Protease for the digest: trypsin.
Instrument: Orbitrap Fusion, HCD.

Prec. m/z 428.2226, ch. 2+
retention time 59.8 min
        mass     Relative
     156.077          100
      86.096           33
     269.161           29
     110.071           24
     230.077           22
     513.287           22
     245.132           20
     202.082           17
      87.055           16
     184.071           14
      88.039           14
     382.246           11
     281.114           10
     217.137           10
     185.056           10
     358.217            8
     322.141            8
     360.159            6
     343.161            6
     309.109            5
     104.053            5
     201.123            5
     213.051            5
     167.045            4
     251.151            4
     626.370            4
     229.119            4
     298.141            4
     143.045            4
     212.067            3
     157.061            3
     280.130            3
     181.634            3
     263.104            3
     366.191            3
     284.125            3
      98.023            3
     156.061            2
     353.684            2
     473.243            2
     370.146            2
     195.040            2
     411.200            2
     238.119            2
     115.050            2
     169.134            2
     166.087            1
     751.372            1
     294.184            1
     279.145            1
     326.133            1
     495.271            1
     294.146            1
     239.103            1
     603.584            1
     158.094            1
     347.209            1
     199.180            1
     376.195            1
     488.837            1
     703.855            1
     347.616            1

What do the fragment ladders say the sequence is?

The precursor m/z of 428.2226 at charge 2+ translates to a neutral mass of 854.431 Da.

Starting from water plus a proton (19.018), the y series reads from the C-terminus:
y1 156.077: +137.059 = H
y2 269.161: +113.084 = L/I
y3 382.246: +113.085 = L/I
y4 513.287: +131.041 = M
y5 626.370: +113.083 = L/I
Last y ion to whole peptide (MH+): 229.07 = a mass that would fit D + N

b ions in order from the N-terminus, measured from a proton (1.007):
b2 230.077: +229.070 = a mass that would fit D + N
b3 343.161: +113.084 = L/I

So far the sequence reads (229.070 Da)LMLLH, with masses in place of the unread parts. Leu and Ile weigh the same, so both are written L.

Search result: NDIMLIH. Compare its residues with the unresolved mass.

229.070: ND, 229.070 by calculation
Whole peptide: calculated 854.432 Da, measured 854.431.

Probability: 98%
Matched peaks: 86.10 (Imm-L/I) | 87.06 (a1) | 88.04 (Imm-D) | 104.05 (Imm-M) | 110.07 (Imm-H) | 156.08 (y1) | 201.12 (int(DI-CO)) | 202.08 (a2) | 212.07 (b2-H2O) | 213.05 (b2-NH3) | 217.14 (int(IM-CO)) | 229.12 (int(DI)) | 230.08 (b2) | 245.13 (int(IM)) | 251.15 (y2-H2O) | 269.16 (y2) | 326.13 (b3-NH3) | 343.16 (b3) | 358.22 (int(IML)) | 360.16 (int(DIM)) | 382.25 (y3) | 473.24 (int(DIML)) | 513.29 (y4) | 626.37 (y5)